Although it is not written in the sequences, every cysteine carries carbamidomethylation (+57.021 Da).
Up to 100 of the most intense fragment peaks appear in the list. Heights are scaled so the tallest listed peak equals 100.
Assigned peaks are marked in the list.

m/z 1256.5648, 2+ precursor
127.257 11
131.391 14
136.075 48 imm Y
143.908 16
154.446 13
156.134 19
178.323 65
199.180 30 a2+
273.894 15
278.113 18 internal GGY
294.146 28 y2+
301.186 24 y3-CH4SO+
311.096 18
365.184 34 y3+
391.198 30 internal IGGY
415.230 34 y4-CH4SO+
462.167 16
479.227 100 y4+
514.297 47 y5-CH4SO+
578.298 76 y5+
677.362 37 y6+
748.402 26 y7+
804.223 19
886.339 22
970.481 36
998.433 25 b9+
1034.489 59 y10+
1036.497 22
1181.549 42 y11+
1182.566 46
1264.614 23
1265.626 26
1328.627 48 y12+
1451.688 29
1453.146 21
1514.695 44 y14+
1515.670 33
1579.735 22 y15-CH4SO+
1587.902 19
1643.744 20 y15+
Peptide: IIGGYSDYEGEFFGNDAVVNAM[Oxidation]K
Confidence: confident, 99%
Share of listed intensity explained: 62%
Bonds covered: 11 of 22
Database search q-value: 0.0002
Order not shown by the fragments: I1-Y8, G10-E11, G14-D16, M22-K23

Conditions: The origin of the sample is Methanococcus maripaludis. Recorded for this sample: material: Strep-Tactin affinity-purified protein complexes. The digest was prepared with trypsin. The instrument was Orbitrap Fusion Lumos.